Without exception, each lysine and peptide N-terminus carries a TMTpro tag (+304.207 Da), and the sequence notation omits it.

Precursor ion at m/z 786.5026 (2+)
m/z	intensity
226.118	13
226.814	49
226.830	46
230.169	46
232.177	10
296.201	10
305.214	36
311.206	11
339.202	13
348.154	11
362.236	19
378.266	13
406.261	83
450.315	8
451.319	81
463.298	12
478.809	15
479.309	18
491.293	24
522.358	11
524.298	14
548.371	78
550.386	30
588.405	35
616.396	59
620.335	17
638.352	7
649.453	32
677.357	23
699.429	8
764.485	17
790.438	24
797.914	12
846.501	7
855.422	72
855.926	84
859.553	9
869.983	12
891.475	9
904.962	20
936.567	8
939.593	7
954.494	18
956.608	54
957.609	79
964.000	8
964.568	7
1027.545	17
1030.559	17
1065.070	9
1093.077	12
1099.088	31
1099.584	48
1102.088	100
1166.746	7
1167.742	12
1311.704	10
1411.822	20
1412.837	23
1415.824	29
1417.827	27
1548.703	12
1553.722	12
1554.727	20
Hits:
- TPLPPLTPK [very likely, 95%]
Modifications: only the fixed ones; Formula: C62[13C]14H128N12[15N]4O18; Precursor error: -2.4 ppm; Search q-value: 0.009; Neutral mass: 1570.991 Da
Assigned peaks:
406.26 b1
451.32 y1
548.37 y2
616.40 b3
956.61 y6
305.21 tag ion
588.41 a3
479.31 y6^2 isotope
478.81 y6^2
378.27 a1
859.55 y5
1166.75 y8
Another precursor seems to contribute: WEGITRPYSAEDVVK, charge 3, m/z 786.77; its peaks: y2 550.39, b2 620.34, y3 649.45, b3 677.36, y4 764.49, b4 790.44, y9 1311.70

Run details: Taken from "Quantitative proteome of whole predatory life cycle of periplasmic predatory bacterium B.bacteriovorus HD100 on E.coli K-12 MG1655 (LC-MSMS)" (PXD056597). Derived from Bdellovibrio bacteriovorus HD100. The sample: strain: HD100 and K-12 MG1655; material: cell pellet; genotype: wild type; medium: Ca/HEPES buffer. Proteolysis: trypsin. For these measurements the instrument was Orbitrap Fusion Lumos.